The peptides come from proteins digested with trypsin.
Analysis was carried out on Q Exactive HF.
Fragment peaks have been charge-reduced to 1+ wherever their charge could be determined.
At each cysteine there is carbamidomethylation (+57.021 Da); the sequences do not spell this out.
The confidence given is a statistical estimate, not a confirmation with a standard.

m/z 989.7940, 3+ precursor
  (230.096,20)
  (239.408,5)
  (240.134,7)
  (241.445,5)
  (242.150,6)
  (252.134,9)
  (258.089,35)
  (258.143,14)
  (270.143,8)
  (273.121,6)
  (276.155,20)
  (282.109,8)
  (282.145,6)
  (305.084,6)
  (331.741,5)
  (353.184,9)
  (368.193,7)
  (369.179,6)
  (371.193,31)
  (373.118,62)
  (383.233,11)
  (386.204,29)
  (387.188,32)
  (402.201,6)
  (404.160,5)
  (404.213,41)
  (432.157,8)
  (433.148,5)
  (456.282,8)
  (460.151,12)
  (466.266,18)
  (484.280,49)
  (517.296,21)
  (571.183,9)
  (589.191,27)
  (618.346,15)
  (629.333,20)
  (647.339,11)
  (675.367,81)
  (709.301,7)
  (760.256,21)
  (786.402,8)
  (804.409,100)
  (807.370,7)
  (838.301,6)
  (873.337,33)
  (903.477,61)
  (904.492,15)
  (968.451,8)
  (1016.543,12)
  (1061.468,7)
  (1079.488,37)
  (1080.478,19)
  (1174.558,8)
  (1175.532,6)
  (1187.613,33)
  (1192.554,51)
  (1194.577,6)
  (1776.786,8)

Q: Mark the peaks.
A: 230.096 = PC-28 internal, 242.150 = QI internal, 252.134 = PTA-18 internal, 258.089 = PC internal, 258.143 = y(2)-18, 270.143 = PTA internal, 273.121 = SGQ internal, 276.155 = y(2), 282.145 = b(3)-18, 353.184 = b(4)-18, 371.193 = b(4), 373.118 = PCD internal, 386.204 = y(3)-18, 387.188 = y(3)-17, 404.213 = y(3), 433.148 = CSGQ internal, 456.282 = a(5), 460.151 = PCDS internal, 466.266 = b(5)-18, 484.280 = b(5), 517.296 = y(4), 589.191 = PCDSE internal, 618.346 = y(5), 629.333 = b(6)-18, 647.339 = b(6), 675.367 = y(6), 786.402 = y(7)-18, 804.409 = y(7), 807.370 = b(7), 903.477 = y(8), 1061.468 = b(10)-18, 1079.488 = b(10), 1174.558 = b(11)-18, 1175.532 = b(11)-17, 1187.613 = y(11), 1192.554 = b(11)

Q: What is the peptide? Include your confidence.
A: TPTAIYCSGQIPCDSEGNLVEGTIQEK [very strong]

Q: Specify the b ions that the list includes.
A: b4, b5, b6, b7, b10 and b11.

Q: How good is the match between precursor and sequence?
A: The m/z should be 989.7952 in theory, so the error is -1.2 ppm.